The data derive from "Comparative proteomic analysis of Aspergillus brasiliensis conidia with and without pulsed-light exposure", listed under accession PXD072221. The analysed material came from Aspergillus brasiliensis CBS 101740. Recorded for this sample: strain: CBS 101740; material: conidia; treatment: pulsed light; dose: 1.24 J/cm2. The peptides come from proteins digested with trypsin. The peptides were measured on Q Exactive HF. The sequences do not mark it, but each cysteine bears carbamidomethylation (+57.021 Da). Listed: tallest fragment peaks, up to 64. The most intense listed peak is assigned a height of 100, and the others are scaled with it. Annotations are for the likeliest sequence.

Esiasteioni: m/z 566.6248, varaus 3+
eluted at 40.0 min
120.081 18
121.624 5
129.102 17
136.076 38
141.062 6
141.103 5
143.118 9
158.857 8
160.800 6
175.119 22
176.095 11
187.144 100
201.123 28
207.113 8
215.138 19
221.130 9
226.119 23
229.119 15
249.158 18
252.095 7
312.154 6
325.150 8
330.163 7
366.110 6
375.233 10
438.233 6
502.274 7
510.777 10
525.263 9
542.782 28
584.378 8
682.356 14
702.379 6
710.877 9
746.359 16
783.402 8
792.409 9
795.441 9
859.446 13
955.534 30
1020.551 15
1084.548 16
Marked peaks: y1 at 175.119; a2 at 187.144; b2 at 215.138; b3-H2O at 312.154; b3 at 330.163; y3 at 375.233; y9^2+ at 542.782; y6-CH4SO at 682.356; y6 at 746.359; y7-CH4SO at 795.441; y7 at 859.446; y9-CH4SO at 1020.551; y9 at 1084.548
Proposed peptide: TLDLGNPQLSM[+15.9949]HSIR (confidence 99%)
PTMs: oxidation on M11
Molecular formula: C71H120N22O24S
Calculated mass: 1696.8567 Da
Precursor mass error: -2.4 ppm
Cleavages seen: 7 of 14
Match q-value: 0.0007
Species: Aspergillus brasiliensis
Neutral mass: 1696.853 Da
Order not shown by the fragments: T1-L2, L4-N6, P7-Q8, S10-H12, S13-I14